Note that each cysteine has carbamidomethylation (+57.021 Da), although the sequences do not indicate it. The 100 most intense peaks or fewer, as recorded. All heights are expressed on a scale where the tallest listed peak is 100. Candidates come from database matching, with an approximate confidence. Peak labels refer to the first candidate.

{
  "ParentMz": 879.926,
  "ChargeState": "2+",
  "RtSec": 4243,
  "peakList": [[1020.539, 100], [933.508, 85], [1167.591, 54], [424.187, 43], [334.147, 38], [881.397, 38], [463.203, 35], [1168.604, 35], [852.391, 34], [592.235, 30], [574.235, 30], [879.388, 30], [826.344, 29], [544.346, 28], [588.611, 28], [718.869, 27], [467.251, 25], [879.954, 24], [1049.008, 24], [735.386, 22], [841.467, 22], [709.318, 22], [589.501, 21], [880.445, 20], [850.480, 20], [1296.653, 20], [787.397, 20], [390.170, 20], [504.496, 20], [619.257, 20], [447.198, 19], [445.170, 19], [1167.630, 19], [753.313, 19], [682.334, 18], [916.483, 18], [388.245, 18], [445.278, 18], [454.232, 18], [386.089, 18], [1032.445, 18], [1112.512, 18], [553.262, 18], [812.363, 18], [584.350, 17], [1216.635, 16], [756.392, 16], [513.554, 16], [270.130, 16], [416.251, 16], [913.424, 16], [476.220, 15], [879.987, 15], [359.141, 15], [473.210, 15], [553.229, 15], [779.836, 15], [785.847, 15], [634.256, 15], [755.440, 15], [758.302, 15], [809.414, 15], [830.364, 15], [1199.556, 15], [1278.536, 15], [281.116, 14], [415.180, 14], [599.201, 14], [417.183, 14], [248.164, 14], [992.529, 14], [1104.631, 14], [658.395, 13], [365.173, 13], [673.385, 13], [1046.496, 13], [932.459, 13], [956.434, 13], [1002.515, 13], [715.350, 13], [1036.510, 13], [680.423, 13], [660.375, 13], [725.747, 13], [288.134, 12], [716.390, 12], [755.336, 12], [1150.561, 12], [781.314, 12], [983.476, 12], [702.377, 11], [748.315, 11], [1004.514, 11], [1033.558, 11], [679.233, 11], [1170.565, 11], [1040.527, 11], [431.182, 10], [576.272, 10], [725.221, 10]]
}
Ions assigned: 288.134 -> a2, 390.170 -> internal PYE, 424.187 -> internal FEF, 445.278 -> y4, 463.203 -> b3, 467.251 -> y8^2, 544.346 -> y5, 574.235 -> b4-H2O, 592.235 -> b4, 673.385 -> y6, 826.344 -> b6, 916.483 -> y8-NH3, 933.508 -> y8, 1002.515 -> y9-H2O, 1020.539 -> y9, 1296.653 -> y11
Peptide: EWFEFSPYEVGLQK
Est. probability: 99%
PTMs: none; Formula: C85H115N17O24; Theoretical neutral mass: 1757.8301 Da; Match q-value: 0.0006

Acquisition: Enzyme: trypsin. Acquisition instrument: Q Exactive.